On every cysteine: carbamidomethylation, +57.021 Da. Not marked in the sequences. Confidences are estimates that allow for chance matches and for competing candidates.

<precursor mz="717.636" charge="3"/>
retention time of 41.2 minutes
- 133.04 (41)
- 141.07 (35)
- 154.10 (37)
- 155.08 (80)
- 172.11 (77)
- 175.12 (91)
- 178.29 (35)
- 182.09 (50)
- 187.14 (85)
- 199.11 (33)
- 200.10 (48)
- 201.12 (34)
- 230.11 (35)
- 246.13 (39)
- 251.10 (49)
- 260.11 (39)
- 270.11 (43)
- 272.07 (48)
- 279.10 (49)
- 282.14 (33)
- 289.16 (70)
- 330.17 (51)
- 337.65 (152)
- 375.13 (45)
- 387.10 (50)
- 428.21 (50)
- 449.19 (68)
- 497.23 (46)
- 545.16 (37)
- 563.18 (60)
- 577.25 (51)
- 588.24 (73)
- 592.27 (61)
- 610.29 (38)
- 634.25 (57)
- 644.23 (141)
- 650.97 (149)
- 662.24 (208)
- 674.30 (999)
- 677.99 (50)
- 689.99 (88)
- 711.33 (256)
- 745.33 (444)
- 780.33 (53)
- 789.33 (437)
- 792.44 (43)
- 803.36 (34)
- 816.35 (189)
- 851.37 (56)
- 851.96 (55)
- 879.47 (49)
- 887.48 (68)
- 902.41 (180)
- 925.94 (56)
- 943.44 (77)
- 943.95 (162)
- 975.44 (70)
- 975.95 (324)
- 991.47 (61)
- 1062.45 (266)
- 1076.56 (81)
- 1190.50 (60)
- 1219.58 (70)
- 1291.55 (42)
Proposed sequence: GTECDVPTTQCIDPQCGGR (confidence 99%)
PTMs: only the fixed ones
Molecular formula: C83H135N27O34S3
Monoisotopic mass: 2149.8827 Da
Explained intensity: 56%
Bond coverage: 12 of 18
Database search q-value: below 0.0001
Organism: Homo sapiens
Neutral mass: 2149.886 Da
Stretches of unproven order: G1-D5, P7-T8
Peak labels:
- 133.04 (41) (imm C(cam))
- 141.07 (35) (b2-H2O)
- 154.10 (37) (n/a)
- 155.08 (80) (n/a)
- 172.11 (77) (n/a)
- 175.12 (91) (y1)
- 178.29 (35) (n/a)
- 182.09 (50) (n/a)
- 187.14 (85) (n/a)
- 199.11 (33) (int(PT))
- 200.10 (48) (n/a)
- 201.12 (34) (n/a)
- 230.11 (35) (int(TQ))
- 246.13 (39) (n/a)
- 251.10 (49) (n/a)
- 260.11 (39) (n/a)
- 270.11 (43) (b3-H2O)
- 272.07 (48) (n/a)
- 279.10 (49) (n/a)
- 282.14 (33) (n/a)
- 289.16 (70) (y3)
- 330.17 (51) (n/a)
- 337.65 (152) (y6++)
- 375.13 (45) (int(CDV))
- 387.10 (50) (n/a)
- 428.21 (50) (int(PTTQ))
- 449.19 (68) (y4)
- 497.23 (46) (n/a)
- 545.16 (37) (b5-H2O)
- 563.18 (60) (b5)
- 577.25 (51) (y5)
- 588.24 (73) (int(PTTQC))
- 592.27 (61) (n/a)
- 610.29 (38) (n/a)
- 634.25 (57) (a6)
- 644.23 (141) (b6-H2O)
- 650.97 (149) (n/a)
- 662.24 (208) (b6)
- 674.30 (999) (y6)
- 677.99 (50) (n/a)
- 689.99 (88) (n/a)
- 711.33 (256) (n/a)
- 745.33 (444) (y13++)
- 780.33 (53) (n/a)
- 789.33 (437) (y7)
- 792.44 (43) (n/a)
- 803.36 (34) (n/a)
- 816.35 (189) (n/a)
- 851.37 (56) (n/a)
- 851.96 (55) (n/a)
- 879.47 (49) (n/a)
- 887.48 (68) (n/a)
- 902.41 (180) (y8)
- 925.94 (56) (n/a)
- 943.44 (77) (n/a)
- 943.95 (162) (n/a)
- 975.44 (70) (n/a)
- 975.95 (324) (n/a)
- 991.47 (61) (n/a)
- 1062.45 (266) (y9)
- 1076.56 (81) (n/a)
- 1190.50 (60) (y10)
- 1219.58 (70) (n/a)
- 1291.55 (42) (y11)

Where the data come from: Species: Homo sapiens. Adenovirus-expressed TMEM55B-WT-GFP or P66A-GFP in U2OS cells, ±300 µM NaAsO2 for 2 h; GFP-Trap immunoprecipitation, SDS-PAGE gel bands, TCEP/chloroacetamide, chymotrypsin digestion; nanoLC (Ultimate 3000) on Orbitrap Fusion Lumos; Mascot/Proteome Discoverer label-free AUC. The sample: strain: U2OS; material: cells; genotype: overexpression of TMEM55B-GFP; extract: GFP immunoprecipitation, gel bands. Fragment spectra were generated by HCD and measured on Orbitrap Fusion Lumos.